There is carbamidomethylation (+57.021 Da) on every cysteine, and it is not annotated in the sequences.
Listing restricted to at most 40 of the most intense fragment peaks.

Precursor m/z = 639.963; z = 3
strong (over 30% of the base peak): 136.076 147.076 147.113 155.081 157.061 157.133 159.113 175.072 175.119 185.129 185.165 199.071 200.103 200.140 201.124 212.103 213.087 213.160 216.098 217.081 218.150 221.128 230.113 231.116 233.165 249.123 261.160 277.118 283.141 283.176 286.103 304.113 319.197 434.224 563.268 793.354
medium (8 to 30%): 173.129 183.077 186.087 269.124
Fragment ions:
147.076,a2
147.113,y1
157.061,b2-18
175.072,b2
200.140,y2-18
201.124,y2-17
218.150,y2
286.103,b3-18
304.113,b3
319.197,y3
434.224,y4
563.268,y5
793.354,y7
Leading candidate: SSEFLAQTFNTEEDTAK
Estimated confidence: firm, 99%
Could also be: n/a
Modified residues: none
Chemical formula: C82H124N20O33
Monoisotopic mass: 1916.8640 Da
Cleavages seen: 8 of 16

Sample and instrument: Enzyme: trypsin. Fragmented by HCD.